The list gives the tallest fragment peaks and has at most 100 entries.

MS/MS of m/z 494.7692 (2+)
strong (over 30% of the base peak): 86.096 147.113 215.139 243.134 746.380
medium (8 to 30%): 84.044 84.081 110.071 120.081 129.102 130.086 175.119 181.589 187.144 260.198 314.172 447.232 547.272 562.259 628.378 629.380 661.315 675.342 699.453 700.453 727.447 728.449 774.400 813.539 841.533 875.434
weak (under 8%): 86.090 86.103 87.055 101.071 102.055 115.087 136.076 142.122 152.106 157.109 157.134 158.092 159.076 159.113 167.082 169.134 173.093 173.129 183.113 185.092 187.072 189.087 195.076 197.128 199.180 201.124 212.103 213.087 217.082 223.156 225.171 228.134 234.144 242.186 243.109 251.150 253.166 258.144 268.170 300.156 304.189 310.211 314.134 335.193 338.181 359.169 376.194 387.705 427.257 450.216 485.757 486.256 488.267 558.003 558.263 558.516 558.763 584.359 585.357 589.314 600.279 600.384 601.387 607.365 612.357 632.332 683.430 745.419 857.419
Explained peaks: 147.113 y1 +K, 234.144 y2 +S, 335.193 y3 +T, 450.216 y4 +D, 547.272 y5 +P, 661.315 y6 +N, 774.400 y7 +I, 387.705 y7++, 215.139 b2 +IT, 129.102 y1-H2O, 130.086 y1-NH3, 197.128 b2-H2O, 310.211 b3-H2O, 187.144 a2, 486.256 parent-NH3++, 314.134 int PDT, 84.081 imm K-NH3, 86.096 imm L/I, 87.055 imm N
Suggested sequence: ITINPDTSK - 99%
Mods: none
Backbone bonds with an ion: 7 of 8
Source protein: Immunoglobulin heavy variable 6-1 (IGHV6-1, A0A0B4J1U7)
Position in protein: 91-99
Measured neutral mass: 987.524 Da
Order not shown by the fragments: I1-T2
Probably mixed in: LEALDANSR (2+), giving 175.119 y1, 243.134 b2, 314.172 b3, 376.194 y3, 427.257 b4, 447.232 y4, 562.259 y5, 675.342 y6, 746.380 y7

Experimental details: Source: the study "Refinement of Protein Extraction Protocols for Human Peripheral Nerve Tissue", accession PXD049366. Sample species: Homo sapiens. Proteolytic enzyme: trypsin. The fragmentation method was HCD, and the measurements were made on Orbitrap Eclipse.